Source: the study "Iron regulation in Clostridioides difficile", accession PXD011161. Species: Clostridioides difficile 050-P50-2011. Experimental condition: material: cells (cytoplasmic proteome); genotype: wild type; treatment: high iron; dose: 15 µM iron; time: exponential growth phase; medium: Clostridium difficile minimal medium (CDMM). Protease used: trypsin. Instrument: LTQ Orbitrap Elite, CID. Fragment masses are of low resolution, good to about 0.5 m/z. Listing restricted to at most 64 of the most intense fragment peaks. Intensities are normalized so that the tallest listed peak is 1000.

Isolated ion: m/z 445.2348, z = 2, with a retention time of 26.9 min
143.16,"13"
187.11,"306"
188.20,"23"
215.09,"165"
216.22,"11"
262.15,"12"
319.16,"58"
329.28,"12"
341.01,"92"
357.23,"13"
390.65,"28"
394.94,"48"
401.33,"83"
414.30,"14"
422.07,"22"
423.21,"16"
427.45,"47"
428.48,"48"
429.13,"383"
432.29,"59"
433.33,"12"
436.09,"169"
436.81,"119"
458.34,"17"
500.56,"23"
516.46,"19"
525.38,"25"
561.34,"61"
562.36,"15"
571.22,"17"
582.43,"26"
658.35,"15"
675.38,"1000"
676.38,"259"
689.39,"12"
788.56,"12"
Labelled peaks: y2 at 262.15; y3 at 319.16; y4 at 432.29; y5 at 561.34; y6 at 675.38; y7++ at 394.94; b2 at 215.09; a2 at 187.11; precursor-H2O++ at 436.09; y4 isotope at 433.33; y5 isotope at 562.36; y6 isotope at 676.38
Potential peptides:
  TLNELGDK: 0.99
Molecular formula: C37H64N10O15
Share of listed intensity explained: 67%
Taxon: Clostridioides difficile
Observed mass: 888.455 Da
Order not shown by the fragments: D7-K8